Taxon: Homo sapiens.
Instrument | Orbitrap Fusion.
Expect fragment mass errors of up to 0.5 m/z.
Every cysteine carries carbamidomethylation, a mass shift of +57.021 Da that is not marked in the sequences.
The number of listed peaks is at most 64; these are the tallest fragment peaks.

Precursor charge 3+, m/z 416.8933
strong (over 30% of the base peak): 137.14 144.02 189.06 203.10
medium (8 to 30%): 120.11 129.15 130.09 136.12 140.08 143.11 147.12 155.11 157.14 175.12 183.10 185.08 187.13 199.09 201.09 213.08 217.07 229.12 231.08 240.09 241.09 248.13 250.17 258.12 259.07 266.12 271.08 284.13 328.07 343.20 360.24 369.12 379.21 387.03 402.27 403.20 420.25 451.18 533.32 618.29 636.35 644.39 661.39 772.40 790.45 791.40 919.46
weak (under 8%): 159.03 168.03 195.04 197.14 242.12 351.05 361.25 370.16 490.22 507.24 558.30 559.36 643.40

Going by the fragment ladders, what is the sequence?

The precursor, m/z 416.8933 with charge state 3+, has neutral mass 1247.658 Da.

Starting from water plus a proton (19.018), the y series reads from the C-terminus:
y(n) 155.11: +136.09 = a gap of unknown composition
y(n) 284.13: +129.02 = E
y(n) 420.25: +136.12 = a gap of unknown composition
y(n) 533.32: +113.07 = L/I
y(n) 661.39: +128.07 = K/Q
y(n) 790.45: +129.06 = E
y(n) 919.46: +129.01 = E
Remaining mass between the last y ion and MH+: 329.21 = a gap of unknown composition

These steps get as far as {329.21}EE(K/Q)L{136.12}E{136.09}, leaving the gaps open. Leu and Ile weigh the same, so both are written L.

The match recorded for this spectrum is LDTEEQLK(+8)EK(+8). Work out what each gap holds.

329.21: LDT, 329.159 by calculation
136.12: K(+8), 136.109 by calculation
136.09: K(+8), 136.109 by calculation
The peptide's calculated mass is 1247.658 Da.

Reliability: confident, 99%
Marked peaks: 137.14: y1-18, 420.25: y3, 155.11: y1, 266.12: y2-18, 284.13: y2, 201.09: a2, 790.45: y6, 533.32: y4, 644.39: y5-17, 229.12: b2, 919.46: y7, 402.27: y3-18, 791.40: y6 iso1, 661.39: y5, 643.40: y5-18